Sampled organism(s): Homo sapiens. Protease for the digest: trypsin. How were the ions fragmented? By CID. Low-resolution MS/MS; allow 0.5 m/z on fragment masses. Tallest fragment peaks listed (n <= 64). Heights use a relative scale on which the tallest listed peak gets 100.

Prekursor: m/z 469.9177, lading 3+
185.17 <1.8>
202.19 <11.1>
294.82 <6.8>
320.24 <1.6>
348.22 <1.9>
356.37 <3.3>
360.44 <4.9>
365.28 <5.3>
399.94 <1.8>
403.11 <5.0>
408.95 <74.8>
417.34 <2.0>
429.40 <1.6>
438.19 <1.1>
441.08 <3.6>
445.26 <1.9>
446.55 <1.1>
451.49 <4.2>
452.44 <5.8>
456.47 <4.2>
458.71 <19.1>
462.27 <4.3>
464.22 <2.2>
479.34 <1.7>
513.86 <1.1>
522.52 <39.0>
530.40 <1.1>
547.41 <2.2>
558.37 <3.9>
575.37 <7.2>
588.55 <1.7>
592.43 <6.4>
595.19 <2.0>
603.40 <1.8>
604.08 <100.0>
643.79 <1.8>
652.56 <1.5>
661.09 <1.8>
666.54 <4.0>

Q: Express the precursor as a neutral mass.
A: Evaluating 3 × (m/z − 1.00728) gives 1406.731 Da.

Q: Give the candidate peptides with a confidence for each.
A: SNYNLPMHK[+304.2071], probability 0.99

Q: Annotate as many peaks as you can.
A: y1 = 451.49, y2(2+) = 294.82, y3(2+) = 360.44, y4(2+) = 408.95, y6(2+) = 522.52, y7(2+) = 604.08, b2 = 202.19, b3 = 365.28, b5 = 592.43, b5-NH3 = 575.37, p-H2O(3+) = 464.22

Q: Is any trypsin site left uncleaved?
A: No missed sites.